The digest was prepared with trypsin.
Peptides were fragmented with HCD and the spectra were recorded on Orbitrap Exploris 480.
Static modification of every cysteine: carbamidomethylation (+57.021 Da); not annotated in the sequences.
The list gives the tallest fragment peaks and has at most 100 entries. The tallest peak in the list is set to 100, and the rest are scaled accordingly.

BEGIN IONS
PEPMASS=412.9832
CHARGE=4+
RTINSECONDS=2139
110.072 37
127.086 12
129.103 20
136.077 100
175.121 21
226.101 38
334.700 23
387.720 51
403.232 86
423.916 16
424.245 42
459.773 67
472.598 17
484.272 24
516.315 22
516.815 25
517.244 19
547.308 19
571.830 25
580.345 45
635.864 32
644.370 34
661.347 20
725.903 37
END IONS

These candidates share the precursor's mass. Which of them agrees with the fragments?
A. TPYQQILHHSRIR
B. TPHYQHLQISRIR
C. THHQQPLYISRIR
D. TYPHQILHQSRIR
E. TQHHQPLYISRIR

A. Matches (b and y ions) = 9 for A, 3 for B, 1 for C, 2 for D and 1 for E.

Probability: 99%
Ion assignments: 175.121 (y1) | 334.700 (y5^2+) | 403.232 (y6^2+) | 459.773 (y7^2+) | 516.315 (y8^2+) | 580.345 (y9^2+) | 644.370 (y10^2+) | 725.903 (y11^2+) | 484.272 (y11^3+) | 387.720 (y12^4+) | 571.830 (y9-NH3^2+) | 635.864 (y10-NH3^2+) | 517.244 (int(PYQQ)) | 110.072 (imm(H)) | 136.077 (imm(Y)) | 516.815 (y8^2+ M+1)